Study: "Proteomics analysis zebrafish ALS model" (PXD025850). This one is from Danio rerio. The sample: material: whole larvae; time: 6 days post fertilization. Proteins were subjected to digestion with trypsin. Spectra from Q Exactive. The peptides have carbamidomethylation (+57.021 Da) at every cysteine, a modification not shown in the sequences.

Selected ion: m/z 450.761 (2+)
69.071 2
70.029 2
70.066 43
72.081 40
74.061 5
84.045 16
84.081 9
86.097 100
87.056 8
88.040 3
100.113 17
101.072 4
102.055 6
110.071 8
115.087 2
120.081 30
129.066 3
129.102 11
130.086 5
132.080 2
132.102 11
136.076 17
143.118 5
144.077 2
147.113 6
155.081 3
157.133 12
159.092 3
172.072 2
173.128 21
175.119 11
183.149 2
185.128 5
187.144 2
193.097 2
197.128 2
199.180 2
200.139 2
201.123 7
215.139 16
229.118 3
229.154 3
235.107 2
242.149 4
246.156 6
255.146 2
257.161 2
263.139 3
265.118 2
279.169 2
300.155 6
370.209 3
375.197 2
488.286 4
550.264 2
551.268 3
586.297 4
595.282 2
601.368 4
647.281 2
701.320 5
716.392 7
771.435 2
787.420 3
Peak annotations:
imm(E-H2O) 84.045
imm(L/I) 86.097
imm(D) 88.040
imm(E) 102.055
a2 157.133
y1 175.119
b2 185.128
y2 246.156
b3 300.155
y3 375.197
y4 488.286
y5 601.368
y6 716.392
Suggested sequence: LADLIEAR 99%
Elemental formula: C39H69N11O13 | Calculated mass: 899.5076 Da | Explained intensity: 34% | Backbone bonds with an ion: 6 of 7 | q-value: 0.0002 | Organism: Danio rerio | Observed mass: 899.507 Da